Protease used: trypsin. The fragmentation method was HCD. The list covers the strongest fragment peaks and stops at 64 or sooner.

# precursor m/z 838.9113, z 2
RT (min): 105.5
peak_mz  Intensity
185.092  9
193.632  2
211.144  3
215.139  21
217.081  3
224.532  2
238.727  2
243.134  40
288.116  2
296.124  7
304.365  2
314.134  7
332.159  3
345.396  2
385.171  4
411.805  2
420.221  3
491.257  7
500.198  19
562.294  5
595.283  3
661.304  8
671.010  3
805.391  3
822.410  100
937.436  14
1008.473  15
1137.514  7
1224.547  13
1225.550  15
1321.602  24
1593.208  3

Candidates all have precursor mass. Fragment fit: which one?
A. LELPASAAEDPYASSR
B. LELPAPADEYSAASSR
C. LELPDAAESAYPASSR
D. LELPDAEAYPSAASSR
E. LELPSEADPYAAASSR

Answer: E, LELPSEADPYAAASSR.

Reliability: near certain
What each peak is: 185.09 = PS internal, 211.14 = LP internal, 215.14 = a2, 217.08 = SE internal, 243.13 = b2, 288.12 = SEA internal, 296.12 = PSE-H2O internal, 314.13 = PSE internal, 332.16 = y3-NH3, 385.17 = PSEA internal, 420.22 = y4, 491.26 = y5, 500.20 = PSEAD internal, 562.29 = y6, 661.30 = y13²⁺, 822.41 = y8, 937.44 = y9, 1008.47 = y10, 1137.51 = y11, 1224.55 = y12, 1225.55 = y12 M+1, 1321.60 = y13